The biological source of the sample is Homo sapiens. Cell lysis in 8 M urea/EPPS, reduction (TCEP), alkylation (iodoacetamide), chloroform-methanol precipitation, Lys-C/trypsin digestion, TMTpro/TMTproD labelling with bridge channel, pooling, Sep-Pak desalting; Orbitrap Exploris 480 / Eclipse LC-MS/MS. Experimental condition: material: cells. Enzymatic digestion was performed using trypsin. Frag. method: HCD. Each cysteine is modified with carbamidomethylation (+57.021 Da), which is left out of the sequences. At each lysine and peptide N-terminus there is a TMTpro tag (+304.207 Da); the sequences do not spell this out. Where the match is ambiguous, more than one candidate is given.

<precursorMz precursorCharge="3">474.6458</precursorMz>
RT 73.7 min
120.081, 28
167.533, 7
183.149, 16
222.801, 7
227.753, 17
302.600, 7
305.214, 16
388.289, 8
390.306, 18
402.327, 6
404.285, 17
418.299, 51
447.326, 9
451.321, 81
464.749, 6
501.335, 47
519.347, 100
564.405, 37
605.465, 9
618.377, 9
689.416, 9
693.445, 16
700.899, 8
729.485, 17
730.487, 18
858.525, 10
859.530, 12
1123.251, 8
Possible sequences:
* LTPLEIK (fair, 75%)
* LTPLELK (speculative, 25%)
Measured neutral mass: 1420.916 Da
Identified fragments, taking the likeliest candidate:
519.347,b2
451.321,y1
418.299,b1
501.335,b2-H2O
564.405,y2
390.306,a1
729.485,b4
305.214,intact tag
693.445,y3
858.525,b5